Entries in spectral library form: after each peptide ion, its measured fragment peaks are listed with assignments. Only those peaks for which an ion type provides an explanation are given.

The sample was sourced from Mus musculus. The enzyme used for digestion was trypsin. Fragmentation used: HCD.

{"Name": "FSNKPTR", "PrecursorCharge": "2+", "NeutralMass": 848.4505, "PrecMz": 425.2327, "peakList": {"120.0811": [100, "F immonium"],"175.1190": [17, "y1"],"199.1076": [2, "internal PT"],"202.0826": [4, "internal SN"],"207.1131": [31, "a2"],"217.0971": [2, "b2-H2O"],"235.1078": [15, "b2"],"242.6480": [2, "y4-NH3(2+)"],"243.1453": [8, "internal NK"],"251.1613": [2, "y4(2+)"],"276.1665": [2, "y2"],"299.6686": [2, "y5-NH3(2+)"],"308.1822": [15, "y5(2+)"],"331.1409": [2, "b3-H2O"],"342.6936": [1, "y6-H2O(2+)"],"343.1852": [7, "y6-NH3(2+)"],"349.1503": [2, "b3"],"351.6983": [36, "y6(2+)"],"356.1924": [5, "y3-NH3"],"373.2195": [91, "y3"],"416.2288": [10, "precursor-H2O(2+)"],"416.7217": [7, "precursor-NH3(2+)"],"460.2169": [2, "b4-NH3"],"501.3149": [24, "y4"],"598.3322": [7, "y5-NH3"],"615.3582": [40, "y5"],"684.3812": [3, "y6-H2O"],"685.3633": [8, "y6-NH3"],"702.3892": [36, "y6"]}}
Probability correct: 99%

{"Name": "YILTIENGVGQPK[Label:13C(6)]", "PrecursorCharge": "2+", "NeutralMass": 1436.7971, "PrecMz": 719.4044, "peakList": {"101.0715": [5, "Q immonium"],"102.0555": [6, "E immonium"],"135.1226": [19, "y1-H2O"],"136.0759": [67, "Y immonium"],"136.1064": [7, "y1-NH3"],"153.1331": [12, "y1"],"187.1443": [12, "internal LT-CO"],"197.1288": [8, "internal LT-H2O"],"215.1393": [17, "internal LT"],"232.1756": [6, "y2-H2O"],"243.1339": [4, "internal IE"],"249.1599": [100, "a2"],"250.1858": [30, "y2"],"277.1548": [52, "b2"],"328.1624": [3, "internal NGVG"],"361.2177": [4, "y3-NH3"],"390.2382": [6, "b3"],"435.2661": [18, "y4"],"473.2771": [13, "b4-H2O"],"491.2877": [4, "b4"],"534.3359": [4, "y5"],"591.3568": [10, "y6"],"705.3990": [13, "y7"],"816.4326": [3, "y8-H2O"],"834.4422": [24, "y8"],"947.5259": [15, "y9"],"1048.5743": [22, "y10"],"1161.6587": [18, "y11"]}}
Probability correct: 99%

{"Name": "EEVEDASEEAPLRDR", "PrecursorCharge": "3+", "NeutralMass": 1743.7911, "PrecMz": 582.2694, "peakList": {"102.0552": [18, "a1"],"112.0873": [3, "R-NH3 immonium"],"159.0757": [5, "internal AS"],"175.1188": [46, "y1"],"199.0714": [3, "internal SE-H2O"],"201.1228": [14, "internal EV-CO"],"217.0818": [3, "internal SE"],"227.0655": [2, "internal ED-H2O"],"229.1178": [15, "internal EV"],"231.0973": [30, "a2"],"241.0816": [29, "b2-H2O"],"245.0764": [7, "internal ED"],"259.0920": [32, "b2"],"290.1462": [3, "y2"],"328.6945": [8, "y5(2+)"],"340.1500": [17, "b3-H2O"],"344.1447": [9, "internal VED"],"364.2131": [26, "y6(2+)"],"428.7348": [20, "y7(2+)"],"484.2524": [2, "y8-H2O(2+)"],"493.2564": [13, "y8(2+)"],"536.7725": [46, "y9(2+)"],"563.2850": [3, "y10-H2O(2+)"],"572.2904": [100, "y10(2+)"],"620.7988": [8, "y11-H2O(2+)"],"629.8037": [99, "y11(2+)"],"639.3557": [13, "y5-NH3"],"656.3840": [5, "y5"],"685.3194": [39, "y12-H2O(2+)"],"694.3249": [88, "y12(2+)"],"710.3924": [6, "y6-NH3"],"727.4207": [3, "y6"],"743.8591": [55, "y13(2+)"],"808.3813": [5, "y14(2+)"],"839.4354": [7, "y7-NH3"],"1055.5099": [3, "y9-NH3"]}}
Probability correct: 99%

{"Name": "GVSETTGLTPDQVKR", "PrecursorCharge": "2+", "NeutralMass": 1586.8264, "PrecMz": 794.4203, "peakList": {"129.1022": [43, "a2"],"157.0970": [24, "b2"],"175.1188": [34, "y1"],"189.0865": [6, "internal SE-CO"],"199.0711": [11, "internal SE-H2O"],"217.0817": [26, "internal SE"],"226.1183": [18, "b3-H2O"],"244.1288": [18, "b3"],"300.1180": [14, "internal SET-H2O"],"303.2134": [9, "y2"],"318.1291": [17, "internal SET"],"355.1603": [10, "b4-H2O"],"373.1719": [6, "b4"],"402.2814": [6, "y3"],"456.2079": [6, "b5-H2O"],"474.2204": [6, "b5"],"530.3400": [34, "y4"],"557.8139": [7, "y10(2+)"],"608.3389": [8, "y11(2+)"],"707.3682": [7, "b14(2+)"],"716.3745": [11, "y13(2+)"],"727.3545": [90, "b8-H2O"],"742.4196": [100, "y6"],"785.4119": [9, "precursor-H2O(2+)"],"843.4675": [74, "y7"],"956.5504": [24, "y8"],"1013.5720": [78, "y9"],"1114.6198": [52, "y10"],"1215.6674": [32, "y11"],"1431.7476": [6, "y13"]}}
Probability correct: 99%

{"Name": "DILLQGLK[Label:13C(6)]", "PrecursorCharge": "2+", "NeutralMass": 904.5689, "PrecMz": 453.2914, "peakList": {"101.0712": [2, "Q immonium"],"135.1222": [9, "y1-H2O"],"136.1062": [6, "y1-NH3"],"143.1176": [6, "internal GL-CO"],"153.1326": [16, "y1"],"171.1126": [2, "internal GL"],"186.0868": [2, "internal QG"],"199.1801": [20, "internal IL-CO"],"201.1229": [100, "a2"],"227.1749": [6, "internal IL"],"229.1178": [18, "b2"],"242.1494": [4, "internal LQ"],"266.2162": [4, "y2"],"299.1707": [8, "internal LQG"],"323.2376": [14, "y3"],"342.2008": [4, "b3"],"355.2332": [1, "internal LLQ"],"412.2546": [6, "internal LLQG"],"433.2859": [5, "y4-H2O"],"434.2686": [9, "y4-NH3"],"451.2961": [9, "y4"],"564.3802": [18, "y5"],"660.4388": [1, "y6-NH3"],"677.4636": [35, "y6"]}}
Probability correct: 99%